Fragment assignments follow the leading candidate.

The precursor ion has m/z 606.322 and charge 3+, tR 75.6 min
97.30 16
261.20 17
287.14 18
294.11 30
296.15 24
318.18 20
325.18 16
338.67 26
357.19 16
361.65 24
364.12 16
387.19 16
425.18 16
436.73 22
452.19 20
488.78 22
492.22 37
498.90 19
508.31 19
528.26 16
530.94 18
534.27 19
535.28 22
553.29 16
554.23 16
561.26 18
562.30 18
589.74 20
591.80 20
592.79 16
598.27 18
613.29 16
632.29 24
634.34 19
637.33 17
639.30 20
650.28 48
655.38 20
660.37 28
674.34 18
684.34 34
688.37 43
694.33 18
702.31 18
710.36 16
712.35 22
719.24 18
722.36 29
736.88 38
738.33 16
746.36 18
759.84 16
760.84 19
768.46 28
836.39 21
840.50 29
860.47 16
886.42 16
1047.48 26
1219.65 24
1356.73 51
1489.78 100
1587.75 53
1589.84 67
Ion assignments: y4 508.31, y5 +F 655.38, y6 +L 768.46, y8^2 +HA 488.78, y10 +NE 1219.65, y12^2 +GV 688.37, y13 +N 1489.78, b7 712.35, y13-NH3^2 736.88, int. NEHA 452.19
Proposed peptides:
1. VEVNGVNEHALFTFLK (almost certain)
Modified residues: none | Molecular formula: C84H129N21O24 | Monoisotopic mass: 1815.9519 Da | Intensity explained: 22% | Cleavages seen: 8 of 15 | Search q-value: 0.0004 | Order taken from the database: V1-V3, G5-V6, H9-A10, T13-K16

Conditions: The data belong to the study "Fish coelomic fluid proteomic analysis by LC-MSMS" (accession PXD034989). The proteins had been digested by trypsin. Spectra were acquired on timsTOF Pro.